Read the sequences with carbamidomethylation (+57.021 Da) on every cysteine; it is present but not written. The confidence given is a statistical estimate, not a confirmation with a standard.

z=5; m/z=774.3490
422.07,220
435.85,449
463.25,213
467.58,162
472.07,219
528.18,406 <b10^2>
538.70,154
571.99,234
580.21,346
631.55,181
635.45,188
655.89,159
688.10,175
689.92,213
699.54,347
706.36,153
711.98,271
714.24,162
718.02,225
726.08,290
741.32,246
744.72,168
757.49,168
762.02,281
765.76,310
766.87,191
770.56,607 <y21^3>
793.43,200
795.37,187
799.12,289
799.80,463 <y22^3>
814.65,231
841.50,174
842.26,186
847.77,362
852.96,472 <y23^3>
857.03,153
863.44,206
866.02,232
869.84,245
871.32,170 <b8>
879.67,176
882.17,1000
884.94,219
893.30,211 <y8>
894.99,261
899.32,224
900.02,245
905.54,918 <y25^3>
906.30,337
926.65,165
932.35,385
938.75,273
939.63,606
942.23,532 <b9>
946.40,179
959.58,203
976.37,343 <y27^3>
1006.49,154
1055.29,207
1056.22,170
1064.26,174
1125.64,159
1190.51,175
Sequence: ESFHANNAALVASCSSSSNNHSHEEHVATNHASHVK
Match probability: 90%
Other candidates: -
PTMs: only the fixed ones | Theoretical neutral mass: 3866.7164 Da | Share of listed intensity explained: 23% | Backbone bonds with an ion: 8 of 35 | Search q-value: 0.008 | Protein: non-specific serine/threonine protein kinase (GckIII, Q8IGS1) | Protein positions: 504-539 | Organism: Drosophila melanogaster | Observed mass: 3866.709 Da | Order not shown by the fragments: E1-A8, A12-S13, S16-A28, T29-K36

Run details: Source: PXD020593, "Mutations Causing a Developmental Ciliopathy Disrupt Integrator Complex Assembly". Species listed for the study: Drosophila melanogaster and Homo sapiens. Sample conditions: strain: S2. Proteins were subjected to digestion with trypsin. Acquired on Orbitrap Fusion. MS2 resolution: low (0.5 m/z tolerance).